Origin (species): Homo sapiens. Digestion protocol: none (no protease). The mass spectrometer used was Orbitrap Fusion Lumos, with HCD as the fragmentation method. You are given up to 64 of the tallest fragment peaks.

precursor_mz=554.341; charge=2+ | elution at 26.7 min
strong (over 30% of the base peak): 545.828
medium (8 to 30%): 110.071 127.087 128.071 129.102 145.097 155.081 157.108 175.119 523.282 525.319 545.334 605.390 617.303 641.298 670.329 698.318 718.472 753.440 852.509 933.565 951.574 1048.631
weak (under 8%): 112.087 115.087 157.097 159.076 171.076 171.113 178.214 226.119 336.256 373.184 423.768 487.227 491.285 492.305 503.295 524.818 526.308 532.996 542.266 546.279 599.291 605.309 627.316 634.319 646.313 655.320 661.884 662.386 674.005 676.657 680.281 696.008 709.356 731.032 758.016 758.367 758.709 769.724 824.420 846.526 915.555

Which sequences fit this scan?
RVVHIIQSR
Estimated probability: 99%
Could also be: none

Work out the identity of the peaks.
mz,ion
110.07,imm H
112.09,imm R-NH3
157.11,y1-H2O
175.12,y1
373.18,y3-NH3
423.77,b7 2+
492.31,b4
503.30,y4
545.33,precursor-H2O 2+
545.83,precursor-NH3 2+
605.39,b5
718.47,b6
753.44,y6
846.53,b7
852.51,y7
915.56,b8-H2O
933.57,b8
951.57,y8

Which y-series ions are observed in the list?
y1, y4, y6, y7 and y8.

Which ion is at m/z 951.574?
Assignment for m/z 951.574: y8, i.e. the last 8 residues (VVHIIQSR), charge 1+.

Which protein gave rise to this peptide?
Bromodomain-containing protein 4 (BRD4, O60885), residues 632 to 640 (other genes whose proteins hold it: 2).

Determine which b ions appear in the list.
b4, b5, b6, b7 and b8.